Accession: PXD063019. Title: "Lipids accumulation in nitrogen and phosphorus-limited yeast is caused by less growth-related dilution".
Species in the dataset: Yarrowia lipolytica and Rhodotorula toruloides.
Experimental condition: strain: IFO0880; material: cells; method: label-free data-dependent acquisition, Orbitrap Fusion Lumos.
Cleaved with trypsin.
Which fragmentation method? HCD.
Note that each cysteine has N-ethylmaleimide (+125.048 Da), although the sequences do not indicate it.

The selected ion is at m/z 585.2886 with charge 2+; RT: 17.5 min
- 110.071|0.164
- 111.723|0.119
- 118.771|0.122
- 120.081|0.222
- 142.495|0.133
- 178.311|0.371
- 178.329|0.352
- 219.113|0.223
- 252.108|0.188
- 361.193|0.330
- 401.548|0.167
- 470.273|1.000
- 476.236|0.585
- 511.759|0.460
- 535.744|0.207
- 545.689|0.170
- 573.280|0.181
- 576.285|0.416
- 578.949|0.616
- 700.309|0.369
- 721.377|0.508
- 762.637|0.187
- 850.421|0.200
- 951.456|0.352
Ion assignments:
imm H 110.071
imm F 120.081
b_2 219.113
internal HN 252.108
y_6++ 361.193
y_4 470.273
y_8++ 476.236
y_9++ 511.759
prec-H2O++ 576.285
b_6 700.309
y_6 721.377
y_7 850.421
y_8 951.456
Possible peptides:
- FATEHNPPTR (almost certain, 99%)
Chemical formula: C51H76N16O16
Monoisotopic mass: 1168.5625 Da
Precursor mass error: +0.1 ppm
Explained intensity: 66%
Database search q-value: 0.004
Termini: one end was not made by the enzyme